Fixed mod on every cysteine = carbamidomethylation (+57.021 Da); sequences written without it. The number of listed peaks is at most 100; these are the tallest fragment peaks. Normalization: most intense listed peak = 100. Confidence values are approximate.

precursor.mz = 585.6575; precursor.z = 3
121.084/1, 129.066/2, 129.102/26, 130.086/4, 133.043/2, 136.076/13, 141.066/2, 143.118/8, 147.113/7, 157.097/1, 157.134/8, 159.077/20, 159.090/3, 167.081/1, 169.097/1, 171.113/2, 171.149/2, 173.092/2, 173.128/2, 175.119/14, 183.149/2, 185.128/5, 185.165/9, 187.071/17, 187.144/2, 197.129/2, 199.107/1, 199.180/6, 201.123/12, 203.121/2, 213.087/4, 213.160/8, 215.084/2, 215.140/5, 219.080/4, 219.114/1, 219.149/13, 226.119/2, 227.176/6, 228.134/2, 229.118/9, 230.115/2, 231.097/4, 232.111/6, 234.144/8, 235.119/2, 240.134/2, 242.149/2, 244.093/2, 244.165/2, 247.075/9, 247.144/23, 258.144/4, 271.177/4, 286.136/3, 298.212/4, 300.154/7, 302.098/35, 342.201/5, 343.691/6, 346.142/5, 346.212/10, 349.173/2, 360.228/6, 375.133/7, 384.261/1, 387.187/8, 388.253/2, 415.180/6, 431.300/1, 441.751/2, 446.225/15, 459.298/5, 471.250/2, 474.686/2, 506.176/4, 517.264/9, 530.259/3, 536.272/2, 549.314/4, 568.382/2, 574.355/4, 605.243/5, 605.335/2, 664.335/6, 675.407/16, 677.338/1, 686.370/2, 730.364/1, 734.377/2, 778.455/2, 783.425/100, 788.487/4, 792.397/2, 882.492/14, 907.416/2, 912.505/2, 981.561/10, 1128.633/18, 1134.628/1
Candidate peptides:
* DADILVFVVPHQFVR 99%
Elemental formula: C83H127N21O21
Monoisotopic mass: 1753.9515 Da
Share of listed intensity explained: 44%
Protein match: Glycerol-3-phosphate dehydrogenase [NAD(+)] (NEMVEDRAFT_v1g211642, A7SFV6)
Protein's organism: Nematostella vectensis
Explained peaks: 783.425 = y6 | 302.098 = b3 | 159.077 = a2 | 1128.633 = y9 | 187.071 = b2 | 882.492 = y7 | 175.119 = y1 | 346.212 = internal VFV | 981.561 = y8 | 387.187 = a4 | 300.154 = internal ADI | 360.228 = internal LVF | 343.691 = y5^2 | 415.180 = b4 | 342.201 = internal DIL | 459.298 = internal LVFV | 549.314 = y4 | 686.370 = y5 | 441.751 = y7^2

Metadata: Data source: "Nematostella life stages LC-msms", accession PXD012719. organism=Nematostella vectensis. enzyme=trypsin. The measurements were made on Q Exactive. The software merged each recognised isotope cluster into one peak at charge 1.